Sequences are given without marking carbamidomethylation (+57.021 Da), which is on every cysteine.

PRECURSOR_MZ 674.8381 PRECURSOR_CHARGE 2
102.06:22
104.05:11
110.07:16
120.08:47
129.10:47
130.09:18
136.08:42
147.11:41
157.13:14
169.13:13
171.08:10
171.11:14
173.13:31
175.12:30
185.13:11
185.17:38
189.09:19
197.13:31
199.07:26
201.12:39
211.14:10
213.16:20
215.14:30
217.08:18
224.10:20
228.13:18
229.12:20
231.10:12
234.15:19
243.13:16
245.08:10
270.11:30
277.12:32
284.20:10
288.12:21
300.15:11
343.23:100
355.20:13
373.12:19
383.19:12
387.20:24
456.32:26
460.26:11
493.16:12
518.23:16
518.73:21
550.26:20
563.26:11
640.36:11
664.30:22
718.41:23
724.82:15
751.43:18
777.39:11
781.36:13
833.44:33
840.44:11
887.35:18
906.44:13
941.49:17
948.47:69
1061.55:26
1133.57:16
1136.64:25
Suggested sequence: ESALDDFDLPVK
Reliability: firm, 99%
Other contenders: none in contention
Modifications: none
Theoretical neutral mass: 1347.6558 Da
Mass error: +4.3 ppm
Protein match: Vacuolar protein sorting-associated protein 13A-like (LOC116294988, A0A6P8HSY8)
Neutral mass: 1347.662 Da
Order taken from the database: E1-S2, F7-D8, P10-V11
Fragment assignments:
m/z 102.06: a1
m/z 120.08: Imm-F
m/z 129.10: y1-H2O
m/z 130.09: y1-NH3
m/z 147.11: y1
m/z 189.09: a2
m/z 199.07: b2-H2O
m/z 217.08: b2
m/z 270.11: b3-H2O
m/z 288.12: b3
m/z 300.15: internal ALD
m/z 343.23: y3
m/z 383.19: b4-H2O
m/z 456.32: y4
m/z 493.16: internal DDFD
m/z 718.41: y6
m/z 833.44: y7
m/z 948.47: y8
m/z 1061.55: y9

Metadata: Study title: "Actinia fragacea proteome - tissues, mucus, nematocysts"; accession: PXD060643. Species: Actinia fragacea. The sample: extract: SDT buffer protein extract, trypsin digest. The proteins underwent trypsin digestion. These are HCD spectra acquired on Q Exactive HF.